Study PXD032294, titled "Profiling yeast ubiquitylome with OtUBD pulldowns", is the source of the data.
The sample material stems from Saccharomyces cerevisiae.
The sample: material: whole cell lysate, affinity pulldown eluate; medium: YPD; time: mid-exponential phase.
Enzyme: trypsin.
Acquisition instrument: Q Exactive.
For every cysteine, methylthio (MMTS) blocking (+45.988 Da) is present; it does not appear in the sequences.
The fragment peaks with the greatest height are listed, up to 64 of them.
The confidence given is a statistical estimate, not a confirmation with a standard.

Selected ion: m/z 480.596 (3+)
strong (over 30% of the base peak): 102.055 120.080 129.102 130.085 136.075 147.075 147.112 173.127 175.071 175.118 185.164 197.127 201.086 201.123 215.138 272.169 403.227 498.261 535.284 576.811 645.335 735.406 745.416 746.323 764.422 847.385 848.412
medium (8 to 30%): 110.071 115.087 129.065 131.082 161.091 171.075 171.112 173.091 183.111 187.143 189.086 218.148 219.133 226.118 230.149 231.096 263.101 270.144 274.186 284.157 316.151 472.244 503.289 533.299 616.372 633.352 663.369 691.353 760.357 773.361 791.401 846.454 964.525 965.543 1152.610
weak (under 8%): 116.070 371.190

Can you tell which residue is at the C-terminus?
K, lysine.

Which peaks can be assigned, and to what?
129.102 -> y1-H2O; 130.085 -> y1-NH3; 136.075 -> immonium Y; 147.075 -> a2; 147.112 -> y1; 175.071 -> b2; 201.123 -> y2-NH3; 218.148 -> y2; 270.144 -> b3-H2O; 533.299 -> y10++; 535.284 -> y5; 576.811 -> y11++; 633.352 -> y12++; 663.369 -> y6; 764.422 -> y7; 964.525 -> y9; 1152.610 -> y11

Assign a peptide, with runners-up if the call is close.
#1 SSLSTSLTKPYGAK (0.99)